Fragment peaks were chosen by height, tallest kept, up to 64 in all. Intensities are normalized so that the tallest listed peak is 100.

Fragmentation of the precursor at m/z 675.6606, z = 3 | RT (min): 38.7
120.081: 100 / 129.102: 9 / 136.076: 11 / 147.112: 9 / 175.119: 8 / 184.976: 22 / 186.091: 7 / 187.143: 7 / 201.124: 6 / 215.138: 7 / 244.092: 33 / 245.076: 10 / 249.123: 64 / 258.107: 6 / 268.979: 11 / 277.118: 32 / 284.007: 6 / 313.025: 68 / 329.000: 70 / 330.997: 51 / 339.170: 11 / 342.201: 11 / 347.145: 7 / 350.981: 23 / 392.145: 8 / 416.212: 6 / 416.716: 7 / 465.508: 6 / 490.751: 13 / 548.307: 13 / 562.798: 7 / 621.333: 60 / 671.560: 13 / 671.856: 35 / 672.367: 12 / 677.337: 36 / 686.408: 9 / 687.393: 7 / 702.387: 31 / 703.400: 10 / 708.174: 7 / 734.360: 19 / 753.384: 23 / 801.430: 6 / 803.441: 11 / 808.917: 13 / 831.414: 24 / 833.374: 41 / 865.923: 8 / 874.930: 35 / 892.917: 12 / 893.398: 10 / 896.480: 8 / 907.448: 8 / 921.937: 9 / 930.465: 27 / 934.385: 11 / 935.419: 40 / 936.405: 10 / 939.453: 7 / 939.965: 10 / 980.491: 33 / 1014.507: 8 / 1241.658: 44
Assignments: 120.08 -> imm(F), 136.08 -> imm(Y), 249.12 -> a2, 277.12 -> b2, 392.15 -> b3, 621.33 -> y10 2+, 671.86 -> y11 2+, 686.41 -> y5, 753.38 -> y12 2+, 801.43 -> y6, 865.92 -> y14-H2O 2+, 874.93 -> y14 2+, 930.47 -> y7, 939.45 -> y15 2+, 1241.66 -> y10
Proposed peptides:
#1 FEDQYTPTIEDFHRKV | 99%
Mods: none
Elemental formula: C92H133N23O29
Monoisotopic mass: 2023.9640 Da
Error: -2.0 ppm
Intensity explained: 36%
Cleavages seen: 9 of 15
From protein: GTP-binding protein Rhes (RASD2, Q96D21)
Location: 44-59
Species: Homo sapiens
Observed mass: 2023.960 Da
Order taken from the database: P7-I9, F12-V16

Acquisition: Species: Homo sapiens. The data were collected using HCD fragmentation.